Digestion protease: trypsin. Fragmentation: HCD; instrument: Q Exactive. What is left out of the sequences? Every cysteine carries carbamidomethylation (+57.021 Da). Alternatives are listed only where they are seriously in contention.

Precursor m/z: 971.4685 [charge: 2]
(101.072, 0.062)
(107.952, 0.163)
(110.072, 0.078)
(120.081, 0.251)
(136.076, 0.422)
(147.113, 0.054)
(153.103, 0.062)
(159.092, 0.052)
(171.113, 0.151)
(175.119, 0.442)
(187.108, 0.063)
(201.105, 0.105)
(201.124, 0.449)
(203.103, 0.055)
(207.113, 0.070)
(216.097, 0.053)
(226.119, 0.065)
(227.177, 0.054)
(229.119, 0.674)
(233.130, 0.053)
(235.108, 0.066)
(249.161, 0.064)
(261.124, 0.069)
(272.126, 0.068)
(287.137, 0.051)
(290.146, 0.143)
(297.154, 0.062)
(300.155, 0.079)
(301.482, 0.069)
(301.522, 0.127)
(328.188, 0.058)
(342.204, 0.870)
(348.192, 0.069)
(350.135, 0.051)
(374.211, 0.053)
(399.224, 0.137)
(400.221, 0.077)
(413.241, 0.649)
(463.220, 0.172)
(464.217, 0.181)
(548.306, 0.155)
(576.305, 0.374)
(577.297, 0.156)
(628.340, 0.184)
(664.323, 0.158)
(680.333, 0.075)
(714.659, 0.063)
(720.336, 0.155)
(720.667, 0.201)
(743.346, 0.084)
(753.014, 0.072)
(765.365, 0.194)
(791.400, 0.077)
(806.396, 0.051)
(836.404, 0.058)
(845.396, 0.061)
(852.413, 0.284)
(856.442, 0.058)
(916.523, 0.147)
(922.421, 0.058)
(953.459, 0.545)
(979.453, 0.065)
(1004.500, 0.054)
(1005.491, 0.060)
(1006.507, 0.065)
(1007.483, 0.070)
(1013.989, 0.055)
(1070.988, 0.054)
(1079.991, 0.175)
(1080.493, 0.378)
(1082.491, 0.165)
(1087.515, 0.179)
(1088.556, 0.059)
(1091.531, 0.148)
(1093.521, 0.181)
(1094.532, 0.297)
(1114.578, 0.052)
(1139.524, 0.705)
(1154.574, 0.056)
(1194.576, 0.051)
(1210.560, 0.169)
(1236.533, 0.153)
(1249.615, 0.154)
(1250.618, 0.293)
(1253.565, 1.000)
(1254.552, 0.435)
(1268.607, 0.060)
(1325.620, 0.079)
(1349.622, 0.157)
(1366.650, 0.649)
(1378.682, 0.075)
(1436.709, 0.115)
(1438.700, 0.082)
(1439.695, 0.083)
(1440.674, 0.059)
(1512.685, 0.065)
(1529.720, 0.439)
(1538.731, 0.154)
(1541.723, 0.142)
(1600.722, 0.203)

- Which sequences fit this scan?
  DLLAYLNGETSTSSSIDR (prob. 0.90)

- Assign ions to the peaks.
  136.08 → imm(Y)
175.12 → y1
201.12 → a2
207.11 → internal-AY-CO
227.18 → internal-LL
229.12 → b2
235.11 → internal-AY
290.15 → y2
342.20 → b3
348.19 → internal-LAY
413.24 → b4
548.31 → a5
576.31 → b5
577.30 → y5
664.32 → y6
852.41 → y8
953.46 → y9
1082.49 → y10
1139.52 → y11
1236.53 → y12-NH3
1253.57 → y12
1349.62 → y13-NH3
1366.65 → y13
1512.69 → y14-NH3
1529.72 → y14